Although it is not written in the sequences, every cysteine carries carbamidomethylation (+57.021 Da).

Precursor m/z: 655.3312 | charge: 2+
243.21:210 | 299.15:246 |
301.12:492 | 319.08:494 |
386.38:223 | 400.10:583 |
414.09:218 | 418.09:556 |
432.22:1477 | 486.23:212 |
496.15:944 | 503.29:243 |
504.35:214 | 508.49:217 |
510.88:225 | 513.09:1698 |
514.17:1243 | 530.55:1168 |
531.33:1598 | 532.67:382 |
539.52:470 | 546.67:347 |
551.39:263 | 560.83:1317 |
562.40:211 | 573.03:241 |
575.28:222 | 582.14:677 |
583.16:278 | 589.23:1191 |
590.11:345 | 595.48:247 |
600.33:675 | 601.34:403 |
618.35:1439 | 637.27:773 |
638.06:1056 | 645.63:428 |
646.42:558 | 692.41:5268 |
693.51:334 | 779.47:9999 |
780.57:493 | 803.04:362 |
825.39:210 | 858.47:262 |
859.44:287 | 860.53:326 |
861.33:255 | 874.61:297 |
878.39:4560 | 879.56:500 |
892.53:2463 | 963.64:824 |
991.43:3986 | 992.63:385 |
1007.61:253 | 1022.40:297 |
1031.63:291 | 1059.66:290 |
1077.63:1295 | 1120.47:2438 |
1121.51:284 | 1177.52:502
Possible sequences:
  TMNALSPYGSIR | 99%
Modifications: none; Molecular formula: C56H92N16O18S; Theoretical neutral mass: 1308.6496 Da; Mass error: -1.4 ppm; From protein: Nuclear pore complex protein NUP205 (OsJ_05800, B9F3W5); Location: 434-445; Species: Oryza sativa; Observed mass: 1308.648 Da
Assigned peaks:
- 432.22: y4
- 503.29: a5
- 530.55: y10-H2O 2+
- 531.33: b5
- 595.48: y5
- 600.33: b6-H2O
- 618.35: b6
- 646.42: p-H2O 2+
- 692.41: y6
- 693.51: y6 M+1
- 779.47: y7
- 780.57: y7 M+1
- 860.53: b8-H2O
- 874.61: y8-H2O
- 878.39: b8
- 879.56: b8 M+1
- 892.53: y8
- 963.64: y9
- 1059.66: y10-H2O
- 1077.63: y10

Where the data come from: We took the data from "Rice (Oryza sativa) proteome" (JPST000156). Sample from Oryza sativa. The sample: material: undifferentiated cultured cells; extract: tryptic digest. The proteins had been digested by trypsin. Instrument = LTQ Orbitrap. The fragment scans are low resolution (about ±0.5 m/z).